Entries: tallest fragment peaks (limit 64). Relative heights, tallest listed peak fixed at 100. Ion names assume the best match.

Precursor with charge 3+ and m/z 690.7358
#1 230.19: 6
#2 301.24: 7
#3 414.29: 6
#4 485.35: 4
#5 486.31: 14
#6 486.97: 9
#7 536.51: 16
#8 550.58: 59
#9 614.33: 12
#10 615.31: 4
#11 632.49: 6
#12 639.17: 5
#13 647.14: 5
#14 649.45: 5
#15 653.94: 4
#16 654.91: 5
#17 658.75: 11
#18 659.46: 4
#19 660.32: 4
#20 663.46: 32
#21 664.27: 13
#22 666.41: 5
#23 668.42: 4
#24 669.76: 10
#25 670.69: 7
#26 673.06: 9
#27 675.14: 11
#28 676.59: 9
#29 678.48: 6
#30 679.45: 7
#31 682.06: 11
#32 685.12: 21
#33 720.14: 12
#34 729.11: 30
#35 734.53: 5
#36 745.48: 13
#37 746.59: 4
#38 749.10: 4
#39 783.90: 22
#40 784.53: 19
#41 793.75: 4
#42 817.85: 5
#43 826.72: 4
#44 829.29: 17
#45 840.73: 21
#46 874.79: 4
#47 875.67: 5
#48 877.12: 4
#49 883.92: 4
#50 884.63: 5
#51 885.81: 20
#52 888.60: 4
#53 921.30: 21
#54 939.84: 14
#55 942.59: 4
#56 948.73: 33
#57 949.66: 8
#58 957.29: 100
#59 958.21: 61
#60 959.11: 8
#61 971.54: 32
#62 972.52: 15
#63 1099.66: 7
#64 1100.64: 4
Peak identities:
632.49 y5
745.48 y6 +L
729.11 y10++
829.29 y12++ +AE
885.81 y13++ +L
301.24 b1 +[TMT6plex]-A
414.29 b2 +L
485.35 b3 +A
614.33 b4 +E
663.46 b8++
783.90 b10++ +LQ
840.73 b11++ +I
883.92 b12++ +S
948.73 b13++ +E
550.58 y9++ or b6++
720.14 b9++ or y10-H2O++
971.54 y8 or b5
685.12 p-H2O+++
746.59 y6 iso1
Peptide: [TMT6plex]-ALAEK[TMT6plex]QPELQISER (confidence 99%)
PTMs: a TMT 6/10/11-plex tag on the N-terminus and a TMT 6/10/11-plex tag on K5 | Error: -1.5 ppm | Matched intensity: 42% | Bonds covered: 10 of 13 | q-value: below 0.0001 | Protein match: Deoxynucleoside triphosphate triphosphohydrolase SAMHD1 (Samhd1, D3Z898) | Organism: Rattus norvegicus | Neutral mass: 2069.186 Da | Order taken from the database: K5-E8

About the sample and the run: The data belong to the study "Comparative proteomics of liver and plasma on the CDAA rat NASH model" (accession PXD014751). The sample derives from Rattus norvegicus. The sample: strain: Han Wistar (RjHan:WI); time: 12 weeks on diet; diet: CDAA and CSAA animals mixed in one TMT plex. Proteins were cut into peptides with trypsin. Instrument used: Orbitrap Fusion Lumos. Fragmentation used: CID. Fragment masses are of low resolution, good to about 0.5 m/z.